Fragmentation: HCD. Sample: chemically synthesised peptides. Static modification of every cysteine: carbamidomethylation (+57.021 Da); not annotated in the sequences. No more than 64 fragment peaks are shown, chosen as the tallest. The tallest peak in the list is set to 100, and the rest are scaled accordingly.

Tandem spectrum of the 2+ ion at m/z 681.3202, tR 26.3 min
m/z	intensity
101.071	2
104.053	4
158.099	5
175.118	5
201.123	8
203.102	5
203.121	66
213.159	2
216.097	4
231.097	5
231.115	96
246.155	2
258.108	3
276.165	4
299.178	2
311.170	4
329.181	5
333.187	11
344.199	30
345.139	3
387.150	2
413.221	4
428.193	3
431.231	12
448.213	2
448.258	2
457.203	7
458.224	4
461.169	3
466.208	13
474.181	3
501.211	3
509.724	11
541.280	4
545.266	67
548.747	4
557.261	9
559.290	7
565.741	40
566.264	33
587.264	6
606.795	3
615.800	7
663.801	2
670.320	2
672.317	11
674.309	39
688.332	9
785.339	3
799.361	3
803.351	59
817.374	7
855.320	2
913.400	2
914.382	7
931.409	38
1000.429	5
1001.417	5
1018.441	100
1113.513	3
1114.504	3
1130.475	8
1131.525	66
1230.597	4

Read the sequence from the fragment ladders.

With m/z 681.3202 and charge 2+, the precursor has a neutral mass of 1360.626 Da.

We read the y series from the C-terminus, starting from water plus a proton (19.018):
y1 175.118: +156.100 = R
y2 246.155: +71.037 = A
y3 333.187: +87.032 = S
y4 448.213: +115.026 = D
y5 545.266: +97.053 = P
y6 674.309: +129.043 = E
y7 803.351: +129.042 = E
y8 931.409: +128.058 = Q
y9 1018.441: +87.032 = S
y10 1131.525: +113.084 = L/I
y11 1230.597: +99.072 = V
From the final y ion to the full peptide (MH+): 131.04 = M

Reading from the N-terminal end, the b series starts at a proton (1.007):
b2 231.115: +230.108 = a gap (could be E + T, or M + V, in either order)
b3 344.199: +113.084 = L/I
b4 431.231: +87.032 = S
b5 559.290: +128.059 = Q
b6 688.332: +129.042 = E
b7 817.374: +129.042 = E

The matched sequence, MVLSQEEPDSAR, has a theoretical mass of 1360.629 Da. These steps cannot tell L from I.

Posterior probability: 0.99
Assignments:
1018.441 y9
231.115 b2
545.266 y5
1131.525 y10
203.121 a2
803.351 y7
674.309 y6
931.409 y8
566.264 y10 2+
344.199 b3
466.208 y8 2+
431.231 b4
672.317 parent-H2O 2+
333.187 y3
509.724 y9 2+
557.261 y10-H2O 2+
688.332 b6
201.123 internal LS
457.203 y8-H2O 2+
615.800 y11 2+
914.382 y8-NH3
559.290 b5
817.374 b7
1000.429 y9-H2O
1001.417 y9-NH3
175.118 y1
329.181 internal LSQ
541.280 b5-H2O
458.224 internal LSQE
413.221 b4-H2O
104.053 imm M
311.170 internal LSQ-H2O
1230.597 y11
216.097 internal SQ
474.181 internal SQEE
1114.504 y10-NH3
501.211 y9-NH3 2+
1113.513 y10-H2O
345.139 internal SQE
785.339 y7-H2O
799.361 b7-H2O
606.795 y11-H2O 2+
258.108 internal QE
448.213 y4
246.155 y2
913.400 y8-H2O
213.159 internal VL
387.150 internal QEE
670.320 b6-H2O
101.071 imm Q